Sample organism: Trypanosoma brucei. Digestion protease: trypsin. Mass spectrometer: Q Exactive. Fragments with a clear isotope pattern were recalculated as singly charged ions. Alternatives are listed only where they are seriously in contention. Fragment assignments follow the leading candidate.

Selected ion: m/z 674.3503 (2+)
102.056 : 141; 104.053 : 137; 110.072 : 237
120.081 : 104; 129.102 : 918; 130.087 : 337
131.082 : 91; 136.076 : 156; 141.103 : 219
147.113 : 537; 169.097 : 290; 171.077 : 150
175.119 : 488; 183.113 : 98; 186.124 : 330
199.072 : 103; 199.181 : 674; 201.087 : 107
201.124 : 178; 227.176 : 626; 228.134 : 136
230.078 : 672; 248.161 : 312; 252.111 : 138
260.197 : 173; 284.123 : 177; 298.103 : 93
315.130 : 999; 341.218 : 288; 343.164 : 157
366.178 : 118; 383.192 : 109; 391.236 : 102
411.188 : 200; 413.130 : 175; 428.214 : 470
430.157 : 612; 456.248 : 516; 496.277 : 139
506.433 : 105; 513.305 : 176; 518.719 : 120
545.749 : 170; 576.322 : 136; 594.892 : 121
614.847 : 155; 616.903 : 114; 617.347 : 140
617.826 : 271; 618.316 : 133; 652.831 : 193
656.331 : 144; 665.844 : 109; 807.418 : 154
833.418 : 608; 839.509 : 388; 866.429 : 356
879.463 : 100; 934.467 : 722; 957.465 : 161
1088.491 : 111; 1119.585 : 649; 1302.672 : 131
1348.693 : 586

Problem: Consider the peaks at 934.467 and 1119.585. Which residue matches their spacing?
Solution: The step is 185.118; lysine (K) with carbamidomethylation has residue mass 185.116 and matches it.

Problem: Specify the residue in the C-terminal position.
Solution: Lysine, i.e. K.

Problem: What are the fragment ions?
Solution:
m/z 102.056: E immonium
m/z 104.053: M immonium
m/z 129.102: y1-H2O
m/z 130.087: y1-NH3
m/z 147.113: y1
m/z 201.124: a2
m/z 260.197: y2
m/z 315.130: internal-EGQ
m/z 391.236: y3
m/z 576.322: y5
m/z 665.844: precursor-NH3²⁺
m/z 833.418: y8
m/z 934.467: y9
m/z 957.465: b9
m/z 1119.585: y10

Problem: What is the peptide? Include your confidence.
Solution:
1. LDK(+57.02)TGAEGQMLK [very likely]

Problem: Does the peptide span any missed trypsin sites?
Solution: Zero missed sites.

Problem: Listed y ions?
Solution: y1, y2, y3, y5, y8, y9 and y10.

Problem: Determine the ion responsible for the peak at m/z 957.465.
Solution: The peak at m/z 957.465 comes from b9, that is, the first 9 residues (LDKTGAEGQ), charge 1+.